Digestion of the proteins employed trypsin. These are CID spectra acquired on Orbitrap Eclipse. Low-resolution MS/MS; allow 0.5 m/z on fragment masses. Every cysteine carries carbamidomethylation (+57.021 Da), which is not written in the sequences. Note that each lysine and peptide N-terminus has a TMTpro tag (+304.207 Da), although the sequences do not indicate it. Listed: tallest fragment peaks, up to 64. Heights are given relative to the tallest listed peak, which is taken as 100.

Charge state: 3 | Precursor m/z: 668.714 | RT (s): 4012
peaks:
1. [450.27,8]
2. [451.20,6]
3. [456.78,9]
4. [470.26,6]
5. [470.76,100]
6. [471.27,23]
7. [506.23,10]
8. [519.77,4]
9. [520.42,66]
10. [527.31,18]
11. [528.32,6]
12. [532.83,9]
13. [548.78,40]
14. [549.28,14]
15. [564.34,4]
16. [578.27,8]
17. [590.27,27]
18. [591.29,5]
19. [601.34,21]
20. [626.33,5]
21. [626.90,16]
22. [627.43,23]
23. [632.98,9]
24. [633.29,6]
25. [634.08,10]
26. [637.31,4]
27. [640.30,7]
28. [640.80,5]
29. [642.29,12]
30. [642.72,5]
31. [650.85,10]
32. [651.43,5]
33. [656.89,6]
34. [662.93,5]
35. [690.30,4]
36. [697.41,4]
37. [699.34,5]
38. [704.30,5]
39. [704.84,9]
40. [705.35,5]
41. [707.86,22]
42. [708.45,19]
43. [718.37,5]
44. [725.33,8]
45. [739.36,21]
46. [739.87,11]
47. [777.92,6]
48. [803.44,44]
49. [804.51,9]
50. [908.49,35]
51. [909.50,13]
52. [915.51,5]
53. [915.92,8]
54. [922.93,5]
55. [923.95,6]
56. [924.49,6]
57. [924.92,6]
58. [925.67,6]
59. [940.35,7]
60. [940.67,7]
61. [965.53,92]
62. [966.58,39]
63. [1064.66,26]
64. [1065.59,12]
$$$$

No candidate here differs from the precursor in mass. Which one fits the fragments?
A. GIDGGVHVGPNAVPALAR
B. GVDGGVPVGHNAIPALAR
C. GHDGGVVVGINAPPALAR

(A)
Matched b and y ions stand at 20 for A, 7 for B and 4 for C.

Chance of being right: 0.99
Matched peaks:
- 470.76: b7(2+)
- 520.42: b8(2+)
- 527.31: y5
- 528.32: y5+i
- 532.83: y11(2+)
- 548.78: b9(2+)
- 590.27: b3
- 591.29: b3+i
- 601.34: y12(2+)
- 626.33: y6
- 650.85: y13(2+)
- 697.41: y7
- 704.30: b5
- 707.86: y15(2+)
- 739.36: b13(2+)
- 803.44: b6
- 804.51: b6+i
- 908.49: y9
- 909.50: y9+i
- 915.51: b17(2+)
- 965.53: y10
- 966.58: y10+i
- 1064.66: y11
- 1065.59: y11+i